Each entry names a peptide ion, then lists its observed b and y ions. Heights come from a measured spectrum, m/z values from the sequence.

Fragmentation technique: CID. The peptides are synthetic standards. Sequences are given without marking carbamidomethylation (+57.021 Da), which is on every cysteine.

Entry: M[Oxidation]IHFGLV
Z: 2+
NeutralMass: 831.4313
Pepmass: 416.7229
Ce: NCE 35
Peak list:
715.360(1.00) "b6"
685.403(0.01) "y6"
602.276(0.10) "b5"
572.319(0.10) "y5"
545.254(0.03) "b4"
435.260(0.06) "y4"
398.186(0.08) "b3"
358.183(0.22) "b6++"
301.641(0.01) "b5++"
288.192(0.01) "y3"
286.663(0.01) "y5++"
273.131(0.01) "b4++"
261.127(0.02) "b2"
231.170(0.04) "y2"
118.086(0.01) "y1"

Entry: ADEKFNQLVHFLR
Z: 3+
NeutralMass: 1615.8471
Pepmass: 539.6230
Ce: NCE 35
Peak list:
1182.590(0.01) "b10"
1045.531(0.10) "b9"
1026.584(0.01) "y8"
946.463(0.16) "b8"
912.541(0.02) "y7"
833.379(0.28) "b7"
784.483(0.10) "y6"
773.412(0.07) "y12++"
721.875(0.06) "b12++"
715.899(0.28) "y11++"
705.320(0.03) "b6"
671.399(0.46) "y5"
665.333(0.11) "b11++"
651.378(0.29) "y10++"
591.799(0.12) "b10++"
591.277(0.12) "b5"
587.330(0.82) "y9++"
572.330(1.00) "y4"
523.269(0.05) "b9++"
513.796(0.28) "y8++"
473.735(0.15) "b8++"
456.774(0.05) "y7++"
444.209(0.03) "b4"
435.271(0.47) "y3"
417.193(0.14) "b7++"
392.745(0.09) "y6++"
353.164(0.01) "b6++"
336.203(0.06) "y5++"
316.114(0.04) "b3"
296.142(0.01) "b5++"
288.203(0.13) "y2"
286.669(0.34) "y4++"
218.139(0.01) "y3++"
187.071(0.05) "b2"
175.119(0.03) "y1"

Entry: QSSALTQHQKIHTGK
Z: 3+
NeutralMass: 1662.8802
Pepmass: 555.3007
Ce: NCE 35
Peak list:
981.475(0.01) "b9"
948.537(0.01) "y8"
853.416(0.01) "b8"
811.478(0.03) "y7"
768.418(0.16) "y14++"
730.884(0.02) "b13++"
724.902(0.62) "y13++"
716.357(0.07) "b7"
683.420(0.05) "y6"
681.386(0.19) "y12++"
680.360(0.02) "b12++"
645.867(0.48) "y11++"
611.831(0.01) "b11++"
589.325(1.00) "y10++"
555.325(0.03) "y5"
555.289(0.03) "b10++"
538.802(0.16) "y9++"
491.241(0.01) "b9++"
487.251(0.01) "b5"
474.772(0.11) "y8++"
442.241(0.08) "y4"
427.212(0.03) "b8++"
406.243(0.06) "y7++"
305.182(0.07) "y3"
303.130(0.01) "b3"
278.166(0.01) "y5++"
221.624(0.01) "y4++"
216.098(0.05) "b2"
204.134(0.02) "y2"
153.095(0.01) "y3++"

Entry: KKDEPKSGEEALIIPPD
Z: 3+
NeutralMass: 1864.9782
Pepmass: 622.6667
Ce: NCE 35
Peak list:
1312.674(0.01) "b12"
1128.553(0.01) "b10"
1053.546(0.01) "y10"
999.511(0.01) "b9"
996.525(0.01) "y9"
870.468(0.01) "b8"
869.449(0.01) "y16++"
867.482(0.01) "y8"
866.978(0.01) "b16++"
818.451(0.15) "b15++"
805.401(0.01) "y15++"
769.925(1.00) "b14++"
747.888(0.01) "y14++"
738.440(0.01) "y7"
726.414(0.01) "b6"
713.383(0.13) "b13++"
683.367(0.01) "y13++"
667.403(0.01) "y6"
656.841(0.01) "b12++"
600.299(0.02) "b11++"
598.320(0.01) "b5"
564.780(0.01) "b10++"
554.318(0.01) "y5"
501.267(0.01) "b4"
441.234(0.03) "y4"
407.227(0.01) "b7++"
372.224(0.01) "b3"
328.150(0.42) "y3"
257.197(0.01) "b2"
251.137(0.01) "b4++"
231.098(0.08) "y2"

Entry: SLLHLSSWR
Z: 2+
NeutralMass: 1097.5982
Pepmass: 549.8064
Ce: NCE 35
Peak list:
1011.573(0.01) "y8"
924.494(0.02) "b8"
898.489(0.18) "y7"
785.405(0.60) "y6"
738.414(0.02) "b7"
651.382(0.08) "b6"
648.346(0.97) "y5"
564.350(0.28) "b5"
535.262(0.80) "y4"
506.290(0.06) "y8++"
462.751(0.01) "b8++"
451.266(0.33) "b4"
449.748(0.77) "y7++"
448.230(0.15) "y3"
393.206(1.00) "y6++"
369.711(0.01) "b7++"
361.198(0.04) "y2"
326.195(0.01) "b6++"
314.207(0.03) "b3"
268.135(0.01) "y4++"
226.137(0.01) "b4++"
201.123(0.09) "b2"
175.119(0.02) "y1"

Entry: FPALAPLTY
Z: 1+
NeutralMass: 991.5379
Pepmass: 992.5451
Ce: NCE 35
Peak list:
845.477(0.05) "y8"
811.471(0.49) "b8"
748.424(0.02) "y7"
710.424(0.40) "b7"
677.387(0.08) "y6"
597.340(0.06) "b6"
564.303(0.32) "y5"
500.287(1.00) "b5"
493.266(1.00) "y4"
429.250(0.08) "b4"
396.213(0.01) "y3"
316.166(0.04) "b3"
283.129(0.04) "y2"

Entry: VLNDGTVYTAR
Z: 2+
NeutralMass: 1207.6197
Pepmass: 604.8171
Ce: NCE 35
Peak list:
1109.559(0.02) "y10"
1034.515(0.02) "b10"
996.474(1.00) "y9"
963.478(0.02) "b9"
882.432(0.30) "y8"
862.430(0.05) "b8"
767.405(0.46) "y7"
710.383(0.18) "y6"
699.367(0.10) "b7"
609.336(0.11) "y5"
555.283(0.22) "y10++"
510.267(0.59) "y4"
499.251(0.31) "b5"
498.741(0.31) "y9++"
442.230(0.24) "b4"
441.719(0.01) "y8++"
384.206(0.01) "y7++"
347.204(0.19) "y3"
327.203(0.08) "b3"
246.156(0.07) "y2"
213.160(0.17) "b2"
175.119(0.01) "y1"

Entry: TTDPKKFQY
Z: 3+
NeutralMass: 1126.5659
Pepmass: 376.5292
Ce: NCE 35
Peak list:
810.451(0.01) "y6"
713.398(0.01) "y5"
671.372(0.01) "b6"
585.303(0.01) "y4"
543.277(0.01) "b5"
513.766(0.01) "y8++"
473.753(0.01) "b8++"
463.243(0.01) "y7++"
457.208(0.01) "y3"
415.182(0.01) "b4"
409.724(0.01) "b7++"
405.729(1.00) "y6++"
357.203(0.01) "y5++"
336.190(0.01) "b6++"
318.130(0.19) "b3"
310.140(0.01) "y2"
293.155(0.01) "y4++"
272.142(0.01) "b5++"
203.103(0.01) "b2"
182.081(0.01) "y1"

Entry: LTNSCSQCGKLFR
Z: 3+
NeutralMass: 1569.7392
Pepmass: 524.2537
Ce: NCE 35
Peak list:
1155.540(0.01) "y9"
1136.482(0.01) "b10"
1008.387(0.01) "b9"
995.509(0.01) "y8"
951.366(0.01) "b8"
908.477(0.01) "y7"
791.335(0.01) "b7"
780.419(0.01) "y6"
729.335(0.22) "y12++"
678.811(1.00) "y11++"
663.277(0.01) "b6"
625.287(0.01) "b11++"
621.790(0.12) "y10++"
620.388(0.01) "y5"
578.273(0.07) "y9++"
576.245(0.01) "b5"
563.366(0.01) "y4"
498.258(0.08) "y8++"
454.742(0.01) "y7++"
435.271(0.01) "y3"
416.214(0.01) "b4"
390.713(0.01) "y6++"
329.182(0.01) "b3"
322.187(0.01) "y2"
310.698(0.01) "y5++"
282.187(0.01) "y4++"
218.139(0.01) "y3++"
215.139(0.07) "b2"
175.119(0.01) "y1"

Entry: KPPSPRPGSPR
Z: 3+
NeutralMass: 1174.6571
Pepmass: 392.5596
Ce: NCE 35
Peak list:
766.432(0.01) "y7"
663.394(0.01) "b6"
524.288(0.68) "y10++"
513.278(0.01) "y5"
507.293(0.01) "b5"
501.280(0.05) "b10++"
475.762(1.00) "y9++"
427.236(0.06) "y8++"
416.225(0.01) "y4"
410.240(0.01) "b4"
383.720(0.18) "y7++"
359.204(0.02) "y3"
335.193(0.01) "y6++"
332.200(0.01) "b6++"
323.208(0.01) "b3"
272.172(0.01) "y2"
257.143(0.02) "y5++"
254.150(0.01) "b5++"
226.155(0.08) "b2"
180.106(0.01) "y3++"
175.119(0.04) "y1"
113.581(0.01) "b2++"

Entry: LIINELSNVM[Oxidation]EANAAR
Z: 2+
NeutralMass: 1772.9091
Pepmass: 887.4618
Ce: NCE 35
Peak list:
1599.805(0.07) "b15"
1547.748(0.04) "y14"
1528.768(0.11) "b14"
1457.730(0.09) "b13"
1434.664(0.14) "y13"
1343.688(0.20) "b12"
1320.621(0.13) "y12"
1272.650(0.12) "b11"
1191.579(0.45) "y11"
1143.608(0.13) "b10"
1078.495(1.00) "y10"
996.572(0.40) "b9"
991.463(0.45) "y9"
897.504(0.02) "b8"
877.420(0.25) "y8"
830.920(0.01) "y15++"
783.461(0.07) "b7"
778.351(0.79) "y7"
774.378(0.39) "y14++"
717.836(0.15) "y13++"
696.429(0.23) "b6"
660.814(0.01) "y12++"
631.316(0.28) "y6"
596.293(0.01) "y11++"
583.345(0.26) "b5"
502.273(0.22) "y5"
454.302(0.03) "b4"
431.236(0.29) "y4"
340.259(0.04) "b3"
317.193(0.11) "y3"
246.156(0.01) "y2"

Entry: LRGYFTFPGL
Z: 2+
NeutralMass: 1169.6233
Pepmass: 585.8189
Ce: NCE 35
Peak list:
1057.547(0.01) "y9"
1039.536(0.02) "b9"
982.515(0.01) "b8"
901.445(0.01) "y8"
885.462(1.00) "b7"
844.424(0.01) "y7"
738.393(0.11) "b6"
681.361(0.02) "y6"
637.346(0.05) "b5"
534.292(0.02) "y5"
529.277(0.01) "y9++"
520.272(0.10) "b9++"
491.761(0.08) "b8++"
490.277(0.02) "b4"
443.235(0.01) "b7++"
433.245(0.10) "y4"
327.214(0.01) "b3"
319.176(0.01) "b5++"
286.176(0.72) "y3"
270.192(0.01) "b2"
189.123(0.01) "y2"

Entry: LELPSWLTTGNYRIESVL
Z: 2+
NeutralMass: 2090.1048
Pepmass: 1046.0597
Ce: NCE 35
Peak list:
1860.949(0.01) "b16"
1848.985(0.01) "y16"
1773.917(0.01) "b15"
1735.901(0.03) "y15"
1644.874(0.01) "b14"
1638.849(0.01) "y14"
1551.817(0.01) "y13"
1531.790(0.02) "b13"
1375.689(0.02) "b12"
1365.737(0.08) "y12"
1252.653(0.13) "y11"
1212.626(0.03) "b11"
1151.605(0.06) "y10"
1098.583(0.02) "b10"
1050.558(0.03) "y9"
993.536(0.07) "y8"
980.512(0.42) "b17++"
940.514(0.04) "b8"
930.978(0.05) "b16++"
924.996(0.43) "y16++"
887.462(0.11) "b15++"
879.493(0.06) "y7"
868.454(1.00) "y15++"
839.466(0.08) "b7"
822.941(0.04) "b14++"
819.928(0.02) "y14++"
776.412(0.02) "y13++"
766.399(0.02) "b13++"
726.382(0.03) "b6"
716.430(0.04) "y6"
683.372(0.01) "y12++"
560.329(0.01) "y5"
540.303(0.01) "b5"
525.783(0.01) "y9++"
453.271(0.01) "b4"
447.245(0.01) "y4"
356.218(0.01) "b3"
318.202(0.01) "y3"